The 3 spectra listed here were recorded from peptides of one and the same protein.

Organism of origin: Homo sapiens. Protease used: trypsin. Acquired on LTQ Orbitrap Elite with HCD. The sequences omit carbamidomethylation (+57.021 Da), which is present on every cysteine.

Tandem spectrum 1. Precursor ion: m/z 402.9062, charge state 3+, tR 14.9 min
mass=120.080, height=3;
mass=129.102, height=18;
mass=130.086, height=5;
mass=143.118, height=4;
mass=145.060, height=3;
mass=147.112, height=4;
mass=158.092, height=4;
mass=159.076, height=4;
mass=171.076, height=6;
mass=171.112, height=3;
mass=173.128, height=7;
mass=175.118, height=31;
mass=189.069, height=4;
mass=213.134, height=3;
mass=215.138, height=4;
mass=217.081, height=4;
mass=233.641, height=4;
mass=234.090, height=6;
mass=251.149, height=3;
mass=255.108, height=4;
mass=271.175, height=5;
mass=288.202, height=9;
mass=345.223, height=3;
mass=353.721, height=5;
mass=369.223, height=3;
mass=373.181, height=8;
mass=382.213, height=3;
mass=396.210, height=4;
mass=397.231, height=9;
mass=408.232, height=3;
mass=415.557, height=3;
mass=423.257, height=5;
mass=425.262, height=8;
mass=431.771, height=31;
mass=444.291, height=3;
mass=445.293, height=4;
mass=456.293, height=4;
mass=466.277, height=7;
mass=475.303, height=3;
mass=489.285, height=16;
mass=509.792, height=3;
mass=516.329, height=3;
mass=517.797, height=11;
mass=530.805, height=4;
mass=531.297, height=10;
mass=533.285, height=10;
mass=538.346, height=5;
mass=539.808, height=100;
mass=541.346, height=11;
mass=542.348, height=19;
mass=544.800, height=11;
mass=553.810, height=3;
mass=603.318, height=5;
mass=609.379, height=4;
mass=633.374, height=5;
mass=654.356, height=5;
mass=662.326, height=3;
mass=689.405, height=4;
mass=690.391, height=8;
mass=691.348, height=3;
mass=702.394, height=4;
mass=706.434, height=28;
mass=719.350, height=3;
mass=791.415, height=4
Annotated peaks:
| m/z | ion |
|---|---|
| 175.118 | y1 +R |
| 288.202 | y2 +L |
| 425.262 | y3 +H |
| 213.134 | y3^2 |
| 538.346 | y4 +L |
| 609.379 | y5 +A |
| 706.434 | y6 +P |
| 353.721 | y6^2 |
| 431.771 | y7^2 +R |
| 489.285 | y8^2 +D |
| 539.808 | y9^2 +T |
| 158.092 | y1-NH3 |
| 271.175 | y2-NH3 |
| 408.232 | y3-NH3 |
| 689.405 | y6-NH3 |
| 423.257 | y7-NH3^2 |
| 530.805 | y9-H2O^2 |
| 531.297 | y9-NH3^2 |
| 397.231 | p-NH3^3 |
| 217.081 | int(TD) |
| 251.149 | int(LH) |
| 373.181 | int(TDR) |
Peptide candidates:
1. KTDRPALHLR: 0.99
Probably co-isolated: SGEGMGIR, 2+, precursor 403.69. Ions: b2 145.060, y3 345.223, y5 533.285, y6 662.326, y7 719.350

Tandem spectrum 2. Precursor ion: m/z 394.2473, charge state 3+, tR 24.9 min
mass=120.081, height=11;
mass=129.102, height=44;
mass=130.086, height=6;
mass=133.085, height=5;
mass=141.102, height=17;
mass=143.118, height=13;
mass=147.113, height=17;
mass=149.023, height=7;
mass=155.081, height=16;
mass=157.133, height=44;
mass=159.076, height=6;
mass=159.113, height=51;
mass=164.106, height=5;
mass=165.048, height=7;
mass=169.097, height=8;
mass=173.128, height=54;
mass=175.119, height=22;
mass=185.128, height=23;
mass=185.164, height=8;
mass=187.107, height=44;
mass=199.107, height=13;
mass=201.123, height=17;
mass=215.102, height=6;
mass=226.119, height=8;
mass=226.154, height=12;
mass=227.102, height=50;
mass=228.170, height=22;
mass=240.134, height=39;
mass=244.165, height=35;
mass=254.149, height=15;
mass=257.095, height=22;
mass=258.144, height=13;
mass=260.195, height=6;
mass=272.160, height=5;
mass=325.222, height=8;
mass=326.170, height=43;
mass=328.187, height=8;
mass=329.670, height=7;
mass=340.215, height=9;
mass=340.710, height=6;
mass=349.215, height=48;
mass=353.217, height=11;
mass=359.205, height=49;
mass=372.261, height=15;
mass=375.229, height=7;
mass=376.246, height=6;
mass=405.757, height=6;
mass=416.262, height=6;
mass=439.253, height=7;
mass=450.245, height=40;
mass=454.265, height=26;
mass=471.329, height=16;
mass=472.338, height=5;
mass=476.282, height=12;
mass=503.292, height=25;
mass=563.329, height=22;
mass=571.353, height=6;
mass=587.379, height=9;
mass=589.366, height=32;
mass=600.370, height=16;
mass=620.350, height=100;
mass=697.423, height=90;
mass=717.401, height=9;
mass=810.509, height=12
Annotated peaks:
| m/z | ion |
|---|---|
| 147.113 | y1 +K |
| 244.165 | y2 +P |
| 372.261 | y3 +K |
| 471.329 | y4 +V |
| 600.370 | y5 +E |
| 697.423 | y6 +P |
| 349.215 | y6^2 |
| 810.509 | y7 +L |
| 405.757 | y7^2 |
| 185.128 | b2 +LA |
| 272.160 | b3 +S |
| 129.102 | y1-H2O |
| 130.086 | y1-NH3 |
| 226.154 | y2-H2O |
| 254.149 | b3-H2O |
| 353.217 | b4-H2O |
| 157.133 | a2 |
| 240.134 | int(ASV-H2O) |
| 258.144 | int(ASV) |
| 325.222 | int(VKP) |
| 326.170 | int(PEV) |
| 439.253 | int(VLPE) |
| 454.265 | int(PEVK) |
Peptide candidates:
1. LASVLPEVKPK: 0.99
Probably co-isolated: APGLGAFR, 2+, precursor 394.72. Ions: b2 169.097, y1 175.119, b3 226.119, y4 450.245, y5 563.329, y6 620.350, y7 717.401

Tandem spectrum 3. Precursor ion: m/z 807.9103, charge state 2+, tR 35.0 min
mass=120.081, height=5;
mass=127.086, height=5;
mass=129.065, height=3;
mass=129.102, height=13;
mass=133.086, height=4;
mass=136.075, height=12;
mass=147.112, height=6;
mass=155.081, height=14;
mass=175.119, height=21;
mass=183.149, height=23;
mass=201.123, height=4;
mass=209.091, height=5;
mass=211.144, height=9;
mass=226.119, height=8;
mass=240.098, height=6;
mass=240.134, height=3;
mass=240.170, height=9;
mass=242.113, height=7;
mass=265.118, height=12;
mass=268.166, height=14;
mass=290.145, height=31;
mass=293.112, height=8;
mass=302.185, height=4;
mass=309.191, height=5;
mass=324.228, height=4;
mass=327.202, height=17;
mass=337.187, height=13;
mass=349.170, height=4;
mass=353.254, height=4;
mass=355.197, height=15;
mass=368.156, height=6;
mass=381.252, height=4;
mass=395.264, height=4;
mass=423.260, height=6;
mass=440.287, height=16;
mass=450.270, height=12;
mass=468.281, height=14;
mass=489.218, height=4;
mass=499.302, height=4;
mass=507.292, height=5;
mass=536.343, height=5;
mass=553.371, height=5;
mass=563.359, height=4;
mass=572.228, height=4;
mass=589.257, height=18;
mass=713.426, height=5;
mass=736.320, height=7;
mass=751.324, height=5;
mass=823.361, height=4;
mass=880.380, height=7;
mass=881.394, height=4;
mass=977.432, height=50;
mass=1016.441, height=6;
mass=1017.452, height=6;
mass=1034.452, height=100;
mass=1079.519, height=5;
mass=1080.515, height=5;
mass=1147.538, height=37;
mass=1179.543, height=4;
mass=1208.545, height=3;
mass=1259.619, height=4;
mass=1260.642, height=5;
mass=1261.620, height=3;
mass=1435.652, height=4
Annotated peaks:
| m/z | ion |
|---|---|
| 175.119 | y1 +R |
| 290.145 | y2 +D |
| 589.257 | y5 +PSD |
| 736.320 | y6 +F |
| 823.361 | y7 +S |
| 880.380 | y8 +G |
| 977.432 | y9 +P |
| 489.218 | y9^2 |
| 1034.452 | y10 +G |
| 1147.538 | y11 +L |
| 201.123 | b2 +LS |
| 355.197 | b4 +GP |
| 468.281 | b5 +I |
| 572.228 | y5-NH3 |
| 1016.441 | y10-H2O |
| 240.134 | b3-H2O |
| 337.187 | b4-H2O |
| 450.270 | b5-H2O |
| 563.359 | b6-H2O |
| 327.202 | a4 |
| 440.287 | a5 |
| 127.086 | int(GP-CO) |
| 155.081 | int(GP) |
| 183.149 | int(PI-CO) |
| 211.144 | int(PI) |
| 242.113 | int(SGP) |
| 268.166 | int(GPI) |
| 324.228 | int(PIL) |
| 381.252 | int(GPIL) |
| 120.081 | imm(F) |
| 1017.452 | y10-H2O iso1 |
Peptide candidates:
1. LSGPILGPGSFPSDDR: 0.99

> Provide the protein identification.
Histone-lysine N-methyltransferase 2D (KMT2D, O14686).